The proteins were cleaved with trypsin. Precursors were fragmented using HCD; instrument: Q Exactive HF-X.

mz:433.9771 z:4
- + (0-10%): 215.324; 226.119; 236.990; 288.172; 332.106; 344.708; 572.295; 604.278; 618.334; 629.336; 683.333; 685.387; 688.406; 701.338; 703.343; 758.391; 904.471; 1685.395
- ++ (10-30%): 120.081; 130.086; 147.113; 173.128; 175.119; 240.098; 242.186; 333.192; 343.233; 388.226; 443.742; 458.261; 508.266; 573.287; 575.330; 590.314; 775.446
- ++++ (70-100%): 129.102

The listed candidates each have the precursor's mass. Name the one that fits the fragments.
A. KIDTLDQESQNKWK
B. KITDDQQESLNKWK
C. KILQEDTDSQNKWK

The answer is B. Count the b and y ions that match: 6 for A, 13 for B and 5 for C.

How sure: very high, 99%
Marked peaks:
y(1)-H2O 129.10
y(1)-NH3 130.09
y(1) 147.11
b(2) 242.19
y(4)^2+ 288.17
int. TDD 332.11
y(2) 333.19
b(3) 343.23
y(5)^2+ 344.71
y(6)^2+ 388.23
y(7)-H2O^2+ 443.74
b(4) 458.26
y(8)-NH3^2+ 508.27
y(9)-NH3^2+ 572.30
b(5) 573.29
y(4) 575.33
b(6)-H2O 683.33
y(5) 688.41
b(6) 701.34
y(6) 775.45